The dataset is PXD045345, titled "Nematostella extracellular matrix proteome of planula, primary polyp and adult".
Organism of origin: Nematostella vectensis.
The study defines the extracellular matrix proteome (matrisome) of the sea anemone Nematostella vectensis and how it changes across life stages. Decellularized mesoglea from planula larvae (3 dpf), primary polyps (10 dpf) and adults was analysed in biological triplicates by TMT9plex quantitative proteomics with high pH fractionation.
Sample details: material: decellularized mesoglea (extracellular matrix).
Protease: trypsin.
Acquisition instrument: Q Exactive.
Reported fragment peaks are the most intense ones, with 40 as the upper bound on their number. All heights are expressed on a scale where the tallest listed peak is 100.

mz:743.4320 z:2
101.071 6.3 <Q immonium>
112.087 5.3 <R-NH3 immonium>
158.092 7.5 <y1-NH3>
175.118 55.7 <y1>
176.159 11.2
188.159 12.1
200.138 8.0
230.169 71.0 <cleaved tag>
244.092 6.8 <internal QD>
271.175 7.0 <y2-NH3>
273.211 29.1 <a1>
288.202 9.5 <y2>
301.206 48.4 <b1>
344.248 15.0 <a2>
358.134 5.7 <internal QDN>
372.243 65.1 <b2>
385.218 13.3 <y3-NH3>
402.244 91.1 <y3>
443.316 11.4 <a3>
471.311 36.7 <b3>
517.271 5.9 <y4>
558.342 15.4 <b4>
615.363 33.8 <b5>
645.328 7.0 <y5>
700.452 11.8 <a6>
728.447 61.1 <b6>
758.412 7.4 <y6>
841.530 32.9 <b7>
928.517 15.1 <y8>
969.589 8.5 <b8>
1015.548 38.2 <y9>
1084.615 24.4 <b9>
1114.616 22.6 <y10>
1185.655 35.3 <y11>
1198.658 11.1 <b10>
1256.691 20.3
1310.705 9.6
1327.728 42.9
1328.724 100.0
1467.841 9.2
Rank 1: (tmt)-AAVSGLIQDNIR [0.99]
Monoisotopic mass: 1484.8514 Da | Error: -1.3 ppm | Matched intensity: 79% | Bond coverage: 11 of 11 | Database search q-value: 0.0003 | Protein: VWFA domain-containing protein (NEMVEDRAFT_v1g207953, A7S7E3) | Stretches of unproven order: none